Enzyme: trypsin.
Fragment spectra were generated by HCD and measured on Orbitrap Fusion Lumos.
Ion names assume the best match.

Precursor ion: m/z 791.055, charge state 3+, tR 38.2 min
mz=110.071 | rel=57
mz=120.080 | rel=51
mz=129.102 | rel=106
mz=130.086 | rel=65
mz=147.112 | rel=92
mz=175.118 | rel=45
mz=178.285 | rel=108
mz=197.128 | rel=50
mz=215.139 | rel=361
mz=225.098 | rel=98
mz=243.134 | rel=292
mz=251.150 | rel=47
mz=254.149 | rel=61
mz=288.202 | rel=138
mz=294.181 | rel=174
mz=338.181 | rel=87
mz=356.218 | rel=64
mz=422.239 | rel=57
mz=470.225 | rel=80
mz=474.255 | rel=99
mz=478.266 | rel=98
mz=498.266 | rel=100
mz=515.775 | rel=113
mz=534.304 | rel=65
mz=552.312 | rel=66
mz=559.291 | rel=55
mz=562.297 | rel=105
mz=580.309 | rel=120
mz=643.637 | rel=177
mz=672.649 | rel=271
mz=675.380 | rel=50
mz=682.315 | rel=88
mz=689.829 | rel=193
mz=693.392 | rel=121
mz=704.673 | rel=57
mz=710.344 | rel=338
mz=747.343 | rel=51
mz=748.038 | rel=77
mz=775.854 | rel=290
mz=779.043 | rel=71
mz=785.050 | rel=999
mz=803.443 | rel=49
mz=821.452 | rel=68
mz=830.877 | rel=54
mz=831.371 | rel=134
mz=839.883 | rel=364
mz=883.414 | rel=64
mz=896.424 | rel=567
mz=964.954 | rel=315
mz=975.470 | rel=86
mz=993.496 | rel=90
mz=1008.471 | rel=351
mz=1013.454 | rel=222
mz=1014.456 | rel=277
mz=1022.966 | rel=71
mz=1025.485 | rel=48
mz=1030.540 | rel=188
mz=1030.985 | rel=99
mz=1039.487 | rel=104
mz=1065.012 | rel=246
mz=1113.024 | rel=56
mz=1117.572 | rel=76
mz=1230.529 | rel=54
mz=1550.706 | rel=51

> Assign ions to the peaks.
y1 +K 147.112; y2 +F 294.181; y3 +Q 422.239; y9 1030.540; y9(2+) 515.775; y10 +S 1117.572; y10(2+) 559.291; y12(2+) +C(cam)T 689.829; y13(2+) +D 747.343; y14 +G 1550.706; y14(2+) 775.854; y15(2+) +Q 839.883; y16(2+) +L 896.424; y17(2+) +H 964.954; y18(2+) +S 1008.471; y18(3+) 672.649; y19(2+) +L 1065.012; y19(3+) 710.344; y20(3+) +I 748.038; b2 +EI 243.134; b3 +L 356.218; b5 +SH 580.309; b6 +L 693.392; b7 +Q 821.452; b9 +GD 993.496; b16(2+) 883.414; b19(2+) +PSQ 1039.487; b20(2+) +F 1113.024; y1-H2O 129.102; y1-NH3 130.086; y15-H2O(2+) 830.877; y15-NH3(2+) 831.371; b5-H2O 562.297; b6-H2O 675.380; b7-H2O 803.443; a2 215.139; a5 552.312; precursor-H2O(3+) 785.050; int. SH 225.098; int. HL 251.150; int. LSH 338.181; Imm-H 110.071; Imm-F 120.080

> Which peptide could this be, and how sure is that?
{"EILSHLQGDC(cam)TSPGRNPSQFK": "firm, 99%"}